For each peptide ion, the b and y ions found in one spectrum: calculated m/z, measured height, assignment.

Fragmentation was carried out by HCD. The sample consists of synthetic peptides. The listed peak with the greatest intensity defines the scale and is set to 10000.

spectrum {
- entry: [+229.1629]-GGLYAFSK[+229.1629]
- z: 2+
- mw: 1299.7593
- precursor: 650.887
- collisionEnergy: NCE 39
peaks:
mz:287.192 int:2400 [b1]
mz:344.213 int:6602 [b2]
mz:376.276 int:5000 [y1]
mz:457.297 int:9302 [b3]
mz:463.308 int:5000 [y2]
mz:610.376 int:3799 [y3]
mz:620.361 int:10000 [b4]
mz:681.413 int:3301 [y4]
mz:691.398 int:7002 [b5]
mz:838.466 int:2600 [b6]
mz:844.477 int:2100 [y5]
mz:925.498 int:1000 [b7]
mz:957.561 int:500 [y6]
mz:1014.582 int:500 [y7]
}

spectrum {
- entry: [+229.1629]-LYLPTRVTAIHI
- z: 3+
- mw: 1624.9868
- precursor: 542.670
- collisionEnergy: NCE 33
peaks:
mz:132.102 int:200 [y1]
mz:269.161 int:1700 [y2]
mz:343.254 int:200 [b1]
mz:487.305 int:200 [b6^2]
mz:506.318 int:200 [b2]
mz:587.363 int:200 [b8^2]
mz:619.402 int:300 [b3]
mz:622.882 int:3799 [b9^2]
mz:679.424 int:10000 [b10^2]
mz:747.953 int:700 [b11^2]
mz:1244.756 int:200 [b9]
}

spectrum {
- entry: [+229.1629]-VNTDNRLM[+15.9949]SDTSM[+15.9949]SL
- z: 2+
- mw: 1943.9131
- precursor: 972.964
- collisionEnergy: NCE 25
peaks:
mz:329.239 int:2100 [b1]
mz:366.169 int:300 [y3]
mz:443.282 int:600 [b2]
mz:453.201 int:300 [y4]
mz:544.329 int:300 [b3]
mz:554.249 int:500 [y5]
mz:595.313 int:300 [b8^2]
mz:659.356 int:10000 [b4]
mz:696.343 int:7998 [b10^2]
mz:746.867 int:1000 [b11^2]
mz:773.399 int:300 [b5]
mz:790.383 int:500 [b12^2]
mz:863.901 int:2100 [b13^2]
mz:907.417 int:2000 [b14^2]
mz:929.500 int:500 [b6]
mz:1042.584 int:400 [b7]
mz:1286.572 int:3501 [y11]
mz:1616.689 int:300 [y14]
}

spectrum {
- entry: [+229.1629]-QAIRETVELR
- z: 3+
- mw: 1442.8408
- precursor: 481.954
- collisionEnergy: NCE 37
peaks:
mz:175.119 int:6001 [y1]
mz:288.203 int:8198 [y2]
mz:349.729 int:1000 [b4^2]
mz:358.229 int:3101 [b1]
mz:414.250 int:400 [b5^2]
mz:417.246 int:1500 [y3]
mz:429.266 int:6099 [b2]
mz:451.756 int:300 [y7^2]
mz:464.774 int:2400 [b6^2]
mz:508.298 int:200 [y8^2]
mz:514.309 int:2200 [b7^2]
mz:516.314 int:1700 [y4]
mz:542.350 int:2500 [b3]
mz:543.817 int:1000 [y9^2]
mz:578.830 int:10000 [b8^2]
mz:617.362 int:3000 [y5]
mz:635.372 int:1400 [b9^2]
mz:746.404 int:3000 [y6]
mz:928.541 int:200 [b6]
mz:1027.610 int:200 [b7]
mz:1086.627 int:200 [y9]
mz:1156.652 int:300 [b8]
}

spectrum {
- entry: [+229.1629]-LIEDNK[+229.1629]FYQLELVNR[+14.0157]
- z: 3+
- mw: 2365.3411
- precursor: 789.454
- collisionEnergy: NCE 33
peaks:
mz:189.135 int:9302 [y1]
mz:303.178 int:1200 [y2]
mz:343.254 int:8901 [b1]
mz:402.246 int:1100 [y3]
mz:456.338 int:3201 [b2]
mz:515.330 int:3899 [y4]
mz:585.381 int:1899 [b3]
mz:586.358 int:4399 [b6^2]
mz:644.373 int:1700 [y5]
mz:659.892 int:4800 [b7^2]
mz:700.408 int:10000 [b4]
mz:741.424 int:2800 [b8^2]
mz:757.457 int:2100 [y6]
mz:776.956 int:800 [y10^2]
mz:805.453 int:3401 [b9^2]
mz:814.451 int:500 [b5]
mz:833.978 int:7100 [y11^2]
mz:861.995 int:1200 [b10^2]
mz:885.515 int:1100 [y7]
mz:891.491 int:700 [y12^2]
mz:926.516 int:2500 [b11^2]
mz:956.012 int:700 [y13^2]
mz:983.059 int:1400 [b12^2]
mz:1012.554 int:1200 [y14^2]
mz:1032.593 int:500 [b13^2]
mz:1048.579 int:1200 [y8]
mz:1089.614 int:700 [b14^2]
mz:1195.647 int:900 [y9]
}

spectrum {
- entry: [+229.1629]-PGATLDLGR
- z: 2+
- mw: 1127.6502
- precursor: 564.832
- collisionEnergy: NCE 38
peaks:
mz:175.119 int:2500 [y1]
mz:232.140 int:400 [y2]
mz:345.224 int:10000 [y3]
mz:384.244 int:400 [b2]
mz:455.282 int:800 [b3]
mz:460.251 int:300 [y4]
mz:573.336 int:200 [y5]
mz:669.413 int:500 [b5]
mz:674.383 int:200 [y6]
mz:745.420 int:200 [y7]
mz:784.440 int:4700 [b6]
mz:802.442 int:400 [y8]
mz:897.524 int:400 [b7]
}

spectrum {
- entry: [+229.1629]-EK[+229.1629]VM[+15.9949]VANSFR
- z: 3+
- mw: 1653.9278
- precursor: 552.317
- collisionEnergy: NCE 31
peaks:
mz:175.119 int:300 [y1]
mz:358.739 int:100 [b2^2]
mz:408.273 int:100 [b3^2]
mz:481.791 int:100 [b4^2]
mz:531.325 int:10000 [b5^2]
mz:623.865 int:100 [b7^2]
mz:667.381 int:200 [b8^2]
mz:740.915 int:100 [b9^2]
}

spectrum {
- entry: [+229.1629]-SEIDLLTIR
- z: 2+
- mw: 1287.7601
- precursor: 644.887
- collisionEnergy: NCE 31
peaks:
mz:175.119 int:3936 [y1]
mz:288.203 int:425 [y2]
mz:317.202 int:745 [b1]
mz:389.251 int:319 [y3]
mz:446.245 int:1595 [b2]
mz:502.335 int:319 [y4]
mz:559.329 int:532 [b3]
mz:615.419 int:9043 [y5]
mz:674.356 int:10000 [b4]
mz:730.446 int:638 [y6]
mz:787.440 int:2979 [b5]
mz:843.530 int:1277 [y7]
mz:900.524 int:2446 [b6]
mz:972.572 int:851 [y8]
mz:1001.572 int:1915 [b7]
mz:1114.656 int:638 [b8]
}

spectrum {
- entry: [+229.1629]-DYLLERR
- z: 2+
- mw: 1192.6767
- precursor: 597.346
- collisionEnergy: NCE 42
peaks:
mz:175.119 int:10000 [y1]
mz:331.220 int:600 [y2]
mz:345.197 int:3501 [b1]
mz:425.251 int:800 [y6^2]
mz:460.263 int:100 [y3]
mz:508.260 int:2900 [b2]
mz:510.290 int:500 [b6^2]
mz:573.347 int:100 [y4]
mz:621.345 int:3501 [b3]
mz:734.429 int:1801 [b4]
mz:849.494 int:500 [y6]
mz:863.471 int:1300 [b5]
}

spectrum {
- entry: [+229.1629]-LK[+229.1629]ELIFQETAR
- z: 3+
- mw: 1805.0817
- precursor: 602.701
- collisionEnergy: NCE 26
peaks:
mz:175.119 int:6001 [y1]
mz:347.204 int:3999 [y3]
mz:415.281 int:6001 [b3^2]
mz:471.823 int:6001 [b4^2]
mz:528.365 int:10000 [b5^2]
mz:601.899 int:3999 [b6^2]
mz:665.929 int:2000 [b7^2]
mz:730.450 int:10000 [b8^2]
mz:732.425 int:2000 [y10^2]
mz:751.373 int:3999 [y6]
mz:780.974 int:3999 [b9^2]
mz:816.492 int:3999 [b10^2]
mz:864.457 int:3999 [y7]
mz:977.541 int:2000 [y8]
}

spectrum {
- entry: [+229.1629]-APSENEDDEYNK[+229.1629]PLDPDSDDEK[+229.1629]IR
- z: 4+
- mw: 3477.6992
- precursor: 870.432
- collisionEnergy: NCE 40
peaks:
mz:175.119 int:2400 [y1]
mz:288.203 int:300 [y2]
mz:301.207 int:5200 [b1]
mz:323.234 int:1000 [y3^2]
mz:387.755 int:3401 [y4^2]
mz:398.260 int:300 [b2]
mz:445.269 int:3501 [y5^2]
mz:485.292 int:800 [b3]
mz:502.782 int:200 [y6^2]
mz:546.298 int:5200 [y7^2]
mz:603.812 int:300 [y8^2]
mz:614.335 int:1500 [b4]
mz:645.461 int:400 [y3]
mz:652.338 int:10000 [y9^2]
mz:662.702 int:100 [y13^3]
mz:709.852 int:100 [y10^2]
mz:728.378 int:1100 [b5]
mz:755.071 int:100 [y15^3]
mz:766.394 int:100 [y11^2]
mz:774.503 int:1200 [y4]
mz:798.085 int:300 [y16^3]
mz:814.920 int:800 [y12^2]
mz:836.427 int:200 [y17^3]
mz:857.420 int:600 [b6]
mz:889.530 int:1100 [y5]
mz:925.944 int:900 [b12^2]
mz:972.447 int:1300 [b7]
mz:974.470 int:300 [b13^2]
mz:993.549 int:100 [y13^2]
mz:1004.557 int:300 [y6]
mz:1031.012 int:200 [b14^2]
mz:1050.571 int:200 [y14^2]
mz:1060.174 int:200 [y23^3]
mz:1087.474 int:2100 [b8]
mz:1088.526 int:2200 [b15^2]
mz:1091.589 int:1600 [y7]
mz:1102.203 int:100 [b23^3]
mz:1132.102 int:100 [y15^2]
mz:1194.566 int:200 [b17^2]
mz:1196.623 int:100 [y16^2]
mz:1206.616 int:500 [y8]
mz:1216.517 int:1100 [b9]
mz:1303.669 int:3799 [y9]
mz:1379.580 int:300 [b10]
mz:1418.696 int:300 [y10]
mz:1493.623 int:500 [b11]
mz:1531.780 int:100 [y11]
mz:1628.833 int:500 [y12]
}

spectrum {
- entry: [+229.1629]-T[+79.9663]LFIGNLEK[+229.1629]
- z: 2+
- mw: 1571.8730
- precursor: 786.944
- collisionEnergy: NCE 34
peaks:
mz:376.276 int:8398 [y1]
mz:411.184 int:5400 [b1]
mz:505.318 int:3301 [y2]
mz:524.268 int:1100 [b2]
mz:618.402 int:2100 [y3]
mz:671.337 int:2400 [b3]
mz:732.445 int:2400 [y4]
mz:784.421 int:1801 [b4]
mz:789.467 int:10000 [y5]
mz:841.442 int:300 [b5]
mz:902.551 int:4700 [y6]
mz:955.485 int:400 [b6]
mz:1049.619 int:4099 [y7]
mz:1068.569 int:300 [b7]
mz:1162.703 int:4199 [y8]
mz:1197.612 int:400 [b8]
}

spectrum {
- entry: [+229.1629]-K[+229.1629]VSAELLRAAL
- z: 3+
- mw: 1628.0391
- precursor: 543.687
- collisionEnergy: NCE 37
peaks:
mz:132.102 int:1500 [y1]
mz:203.139 int:900 [y2]
mz:294.218 int:3201 [b1^2]
mz:343.752 int:1600 [b2^2]
mz:387.268 int:2100 [b3^2]
mz:422.786 int:1300 [b4^2]
mz:487.308 int:10000 [b5^2]
mz:543.361 int:7202 [y5]
mz:587.428 int:400 [b1]
mz:600.392 int:3401 [b7^2]
mz:656.445 int:2100 [y6]
mz:713.961 int:100 [b9^2]
mz:785.488 int:800 [y7]
mz:856.525 int:900 [y8]
mz:943.557 int:1801 [y9]
mz:973.608 int:300 [b5]
mz:1042.625 int:1400 [y10]
mz:1086.692 int:100 [b6]
}

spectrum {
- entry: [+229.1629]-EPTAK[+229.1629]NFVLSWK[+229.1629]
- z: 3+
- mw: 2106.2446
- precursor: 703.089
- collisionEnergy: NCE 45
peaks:
mz:359.213 int:10000 [b1]
mz:376.276 int:6299 [y1]
mz:431.273 int:300 [y5^2]
mz:456.266 int:600 [b2]
mz:550.329 int:2700 [b6^2]
mz:557.313 int:1700 [b3]
mz:562.355 int:3601 [y2]
mz:623.863 int:2300 [b7^2]
mz:628.350 int:1000 [b4]
mz:649.387 int:4700 [y3]
mz:673.398 int:1000 [b8^2]
mz:729.940 int:400 [b9^2]
mz:740.458 int:200 [y8^2]
mz:762.471 int:3201 [y4]
mz:773.456 int:400 [b10^2]
mz:826.500 int:200 [y10^2]
mz:861.540 int:1899 [y5]
mz:875.027 int:300 [y11^2]
mz:985.608 int:300 [b5]
mz:1008.608 int:600 [y6]
mz:1099.651 int:600 [b6]
mz:1122.651 int:700 [y7]
mz:1246.720 int:300 [b7]
mz:1345.788 int:200 [b8]
}